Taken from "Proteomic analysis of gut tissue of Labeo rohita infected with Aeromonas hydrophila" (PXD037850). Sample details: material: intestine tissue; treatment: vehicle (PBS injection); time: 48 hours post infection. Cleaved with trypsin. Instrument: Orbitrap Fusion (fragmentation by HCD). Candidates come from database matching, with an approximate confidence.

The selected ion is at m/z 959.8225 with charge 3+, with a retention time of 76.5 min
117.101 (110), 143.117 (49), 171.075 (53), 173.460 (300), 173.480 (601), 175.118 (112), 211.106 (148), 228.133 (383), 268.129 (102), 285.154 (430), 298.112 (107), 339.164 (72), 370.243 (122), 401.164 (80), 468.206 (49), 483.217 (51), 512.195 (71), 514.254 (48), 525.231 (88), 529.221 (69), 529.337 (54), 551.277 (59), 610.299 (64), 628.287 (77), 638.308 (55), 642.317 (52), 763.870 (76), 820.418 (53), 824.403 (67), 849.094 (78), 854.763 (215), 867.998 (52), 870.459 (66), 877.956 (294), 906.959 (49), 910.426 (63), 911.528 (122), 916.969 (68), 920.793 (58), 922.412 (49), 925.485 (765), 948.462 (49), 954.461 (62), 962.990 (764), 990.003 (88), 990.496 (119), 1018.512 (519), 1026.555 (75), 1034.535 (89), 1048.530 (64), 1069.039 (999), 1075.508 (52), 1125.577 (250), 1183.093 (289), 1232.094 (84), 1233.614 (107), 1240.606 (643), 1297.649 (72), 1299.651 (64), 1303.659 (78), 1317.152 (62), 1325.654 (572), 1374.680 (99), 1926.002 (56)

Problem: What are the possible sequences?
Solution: VQGIDDITGEPLIQQEDDRPEALVAR
P(correct): 99%
Next best: none

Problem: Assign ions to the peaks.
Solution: 175.118 -> y1; 211.106 -> b2-NH3; 228.133 -> b2; 268.129 -> b3-NH3; 285.154 -> b3; 401.164 -> int(GIDD); 529.337 -> y5; 628.287 -> b6; 763.870 -> y13^2; 820.418 -> y14^2; 824.403 -> b8-H2O; 911.528 -> y8; 916.969 -> y16-NH3^2; 925.485 -> y16^2; 990.003 -> y17^2; 990.496 -> y17^2+i; 1018.512 -> y18^2; 1026.555 -> y9; 1069.039 -> y19^2; 1125.577 -> y20^2; 1183.093 -> y21^2; 1232.094 -> y22-NH3^2; 1240.606 -> y22^2; 1317.152 -> y24-NH3^2; 1325.654 -> y24^2

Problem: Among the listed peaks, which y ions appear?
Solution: y1, y5, y8, y9, y13, y14, y16, y17, y18, y19, y20, y21, y22 and y24.

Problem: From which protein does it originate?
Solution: Adenylate kinase 4, mitochondrial (AK4, A0ABQ8ML56), residues 146 to 171; the same sequence is also encoded elsewhere (other genes: 1).

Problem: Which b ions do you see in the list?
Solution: b2, b3 and b6.